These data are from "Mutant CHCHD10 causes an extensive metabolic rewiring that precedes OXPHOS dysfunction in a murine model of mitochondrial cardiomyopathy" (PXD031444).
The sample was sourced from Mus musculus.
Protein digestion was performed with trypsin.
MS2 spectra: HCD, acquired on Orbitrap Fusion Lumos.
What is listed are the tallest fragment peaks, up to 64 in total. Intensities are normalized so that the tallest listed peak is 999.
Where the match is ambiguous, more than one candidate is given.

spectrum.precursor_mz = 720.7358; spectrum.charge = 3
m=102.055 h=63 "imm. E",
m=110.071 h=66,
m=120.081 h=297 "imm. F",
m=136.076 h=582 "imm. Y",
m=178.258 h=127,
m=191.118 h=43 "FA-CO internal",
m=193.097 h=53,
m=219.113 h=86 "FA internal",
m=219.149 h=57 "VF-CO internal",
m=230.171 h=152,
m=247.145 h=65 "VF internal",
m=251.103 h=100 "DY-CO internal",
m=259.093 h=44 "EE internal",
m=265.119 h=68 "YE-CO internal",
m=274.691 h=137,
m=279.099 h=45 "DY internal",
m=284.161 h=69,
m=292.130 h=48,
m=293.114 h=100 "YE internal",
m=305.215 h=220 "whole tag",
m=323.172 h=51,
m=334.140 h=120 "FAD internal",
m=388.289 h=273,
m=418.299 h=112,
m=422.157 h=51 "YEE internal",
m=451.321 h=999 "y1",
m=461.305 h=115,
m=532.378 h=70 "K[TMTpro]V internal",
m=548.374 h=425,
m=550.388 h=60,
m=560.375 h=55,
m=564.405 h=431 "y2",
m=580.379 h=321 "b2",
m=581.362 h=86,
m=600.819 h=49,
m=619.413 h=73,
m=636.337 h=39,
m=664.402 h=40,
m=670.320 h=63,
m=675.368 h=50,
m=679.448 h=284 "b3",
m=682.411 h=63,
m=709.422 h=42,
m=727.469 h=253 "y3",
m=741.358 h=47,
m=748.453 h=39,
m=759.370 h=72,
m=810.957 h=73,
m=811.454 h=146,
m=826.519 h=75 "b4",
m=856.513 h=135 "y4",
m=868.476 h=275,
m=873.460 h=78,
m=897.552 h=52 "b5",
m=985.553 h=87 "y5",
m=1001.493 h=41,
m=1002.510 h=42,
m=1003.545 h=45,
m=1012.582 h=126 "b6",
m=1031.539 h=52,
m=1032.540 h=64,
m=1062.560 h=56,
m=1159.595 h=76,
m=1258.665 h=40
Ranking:
1) FK[TMTpro]VFADYEEYIK[TMTpro], 0.99
Error: +2.6 ppm; Bonds covered: 10 of 11; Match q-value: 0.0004; From protein: Glycogen phosphorylase, muscle form (Pygm, Q9WUB3); Species: Mus musculus; Measured neutral mass: 2159.186 Da; Residues whose order the peaks leave open: F1-K2